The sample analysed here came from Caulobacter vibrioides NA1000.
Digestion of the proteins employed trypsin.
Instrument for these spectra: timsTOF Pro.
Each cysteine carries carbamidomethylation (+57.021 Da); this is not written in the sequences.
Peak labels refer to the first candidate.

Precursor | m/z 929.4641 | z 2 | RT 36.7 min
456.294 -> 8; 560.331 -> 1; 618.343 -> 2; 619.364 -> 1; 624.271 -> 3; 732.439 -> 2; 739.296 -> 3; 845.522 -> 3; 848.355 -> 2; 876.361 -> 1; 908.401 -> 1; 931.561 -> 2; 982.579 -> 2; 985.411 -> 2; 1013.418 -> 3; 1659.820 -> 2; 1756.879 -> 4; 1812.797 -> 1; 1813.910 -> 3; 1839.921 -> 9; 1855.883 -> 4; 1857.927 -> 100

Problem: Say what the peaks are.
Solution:
| m/z | ion |
|---|---|
| 456.294 | y4 |
| 619.364 | y5 +Y |
| 732.439 | y6 +L |
| 845.522 | y7 +L |
| 982.579 | y8 +H |
| 560.331 | y9²⁺ +H |
| 1659.820 | y13 |
| 1756.879 | y14 +P |
| 624.271 | b5 |
| 739.296 | b6 +D |
| 876.361 | b7 +H |
| 1013.418 | b8 +H |
| 848.355 | a7 |
| 1857.927 | p |

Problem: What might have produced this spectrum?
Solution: TPFYDDHHLLYPIAR
Est. probability: 99%

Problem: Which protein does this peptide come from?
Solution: Peptidase, M14 family (CCNA_00313, A0A0H3C5L8), residues 591 to 605.